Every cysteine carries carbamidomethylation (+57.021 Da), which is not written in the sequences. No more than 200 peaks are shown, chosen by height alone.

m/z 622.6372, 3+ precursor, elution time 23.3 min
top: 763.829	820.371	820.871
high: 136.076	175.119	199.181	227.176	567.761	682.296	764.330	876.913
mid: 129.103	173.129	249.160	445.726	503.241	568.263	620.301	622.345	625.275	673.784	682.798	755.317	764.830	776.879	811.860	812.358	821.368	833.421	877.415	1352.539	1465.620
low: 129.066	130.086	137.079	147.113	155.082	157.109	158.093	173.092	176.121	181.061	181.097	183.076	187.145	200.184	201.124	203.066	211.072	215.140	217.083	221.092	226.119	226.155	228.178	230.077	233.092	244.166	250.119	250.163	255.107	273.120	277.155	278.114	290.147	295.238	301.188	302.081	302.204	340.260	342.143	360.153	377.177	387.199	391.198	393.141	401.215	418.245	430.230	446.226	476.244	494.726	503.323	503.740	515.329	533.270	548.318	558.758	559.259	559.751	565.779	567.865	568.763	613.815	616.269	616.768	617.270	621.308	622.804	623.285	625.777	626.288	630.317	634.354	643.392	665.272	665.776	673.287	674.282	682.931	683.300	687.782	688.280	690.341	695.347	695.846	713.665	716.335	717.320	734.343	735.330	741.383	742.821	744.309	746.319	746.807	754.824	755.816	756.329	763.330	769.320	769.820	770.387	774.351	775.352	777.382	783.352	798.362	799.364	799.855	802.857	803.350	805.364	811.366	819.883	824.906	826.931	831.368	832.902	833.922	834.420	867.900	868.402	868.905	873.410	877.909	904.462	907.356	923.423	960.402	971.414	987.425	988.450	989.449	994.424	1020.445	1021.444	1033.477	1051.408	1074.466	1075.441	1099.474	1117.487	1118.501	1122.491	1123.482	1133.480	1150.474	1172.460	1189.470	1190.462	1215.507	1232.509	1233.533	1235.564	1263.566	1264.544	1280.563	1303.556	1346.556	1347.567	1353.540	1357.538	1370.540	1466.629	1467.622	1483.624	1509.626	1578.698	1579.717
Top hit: LLIYNDEN[Deamidated]RNSGVSDR
Match confidence: 95%
PTMs: deamidation on N8
Formula: C77H124N24O30
Calculated monoisotopic mass: 1864.8915 Da
Precursor mass error: -0.9 ppm
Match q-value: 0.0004
What each peak is: imm. Y = 136.076; imm. Y isotope = 137.079; y1-H2O = 157.109; y1-NH3 = 158.093; y1 = 175.119; y1 isotope = 176.121; a2 = 199.181; a2 isotope = 200.184; SD internal = 203.066; b2 = 227.176; b2 isotope = 228.178; ND internal = 230.077; IY-CO internal = 249.160; YN-CO internal = 250.119; IY-CO internal isotope = 250.163; y2-NH3 = 273.120; IY internal = 277.155; YN internal = 278.114; y2 = 290.147; b3 = 340.260; y3-NH3 = 360.153; y3 = 377.177; IYN internal = 391.198; YND internal = 393.141; y8 2+ = 445.726; y8 2+ isotope = 446.226; y4 = 476.244; y9-NH3 2+ = 494.726; y9 2+ = 503.241; b4 = 503.323; y9 2+ isotope = 503.740; y5 = 533.270; y10-H2O 2+ = 558.758; y10-H2O 2+ isotope = 559.259; y10 2+ = 567.761; y10 2+ isotope = 568.263; y10 2+ 2nd isotope = 568.763; y11-H2O 2+ = 616.269; y11-NH3 2+ = 616.768; y11-NH3 2+ isotope = 617.270; y6 = 620.301; y6 isotope = 621.308; y11 2+ = 625.275; y11 2+ isotope = 625.777; y12-H2O 2+ = 673.287; y12-NH3 2+ = 673.784; y12-NH3 2+ isotope = 674.282; y12 2+ = 682.296; y12 2+ isotope = 682.798; y12 2+ 2nd isotope = 683.300; y7-H2O = 716.335; y7-NH3 = 717.320; y7 = 734.343; y13-H2O 2+ = 754.824; y13-NH3 2+ = 755.317; y13-NH3 2+ isotope = 755.816; y13 2+ = 763.829; y13 2+ isotope = 764.330; y13 2+ 2nd isotope = 764.830; y14-H2O 2+ = 811.366; y14-NH3 2+ = 811.860; y14-NH3 2+ isotope = 812.358; y14 2+ = 820.371; y14 2+ isotope = 820.871; y14 2+ 2nd isotope = 821.368; y15-H2O 2+ = 867.900; y15-NH3 2+ = 868.402; y15-NH3 2+ isotope = 868.905; y15 2+ = 876.913; y15 2+ isotope = 877.415; y15 2+ 2nd isotope = 877.909; y9-NH3 = 988.450; y9-NH3 isotope = 989.449; y10-NH3 = 1117.487; y11-NH3 = 1232.509; y12-NH3 = 1346.556; y12-NH3 isotope = 1347.567; y13-NH3 = 1509.626

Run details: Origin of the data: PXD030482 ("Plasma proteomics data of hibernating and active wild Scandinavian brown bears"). Species sampled: Ursus arctos arctos. Sample details: material: blood plasma (EDTA); extract: 50K MWCO filter permeate. The proteins had been digested by trypsin. Data were collected with HCD fragmentation on Q Exactive HF.